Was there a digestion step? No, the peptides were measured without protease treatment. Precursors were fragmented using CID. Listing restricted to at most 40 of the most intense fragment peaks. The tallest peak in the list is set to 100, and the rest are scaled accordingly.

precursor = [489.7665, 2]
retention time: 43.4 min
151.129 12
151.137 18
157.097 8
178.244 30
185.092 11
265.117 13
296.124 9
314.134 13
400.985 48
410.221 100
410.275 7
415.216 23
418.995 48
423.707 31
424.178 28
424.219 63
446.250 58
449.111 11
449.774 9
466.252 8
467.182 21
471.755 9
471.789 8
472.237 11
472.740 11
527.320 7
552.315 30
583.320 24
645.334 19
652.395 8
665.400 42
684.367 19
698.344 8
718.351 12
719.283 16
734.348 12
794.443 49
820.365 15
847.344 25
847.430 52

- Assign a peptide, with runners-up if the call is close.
  SPELRTYL
Certainty: very high, 99%
Not ruled out: nothing close

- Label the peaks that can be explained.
  552.315 [y4], 665.400 [y5], 794.443 [y6], 446.250 [y7^2+], 185.092 [b2], 314.134 [b3], 583.320 [b5], 684.367 [b6], 847.430 [b7], 424.219 [b7^2+], 296.124 [b3-18], 415.216 [b7-18^2+], 157.097 [a2], 265.117 [int. TY]

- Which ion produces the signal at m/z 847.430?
  m/z 847.430 is b7: the first 7 residues (SPELRTY), charge 1+.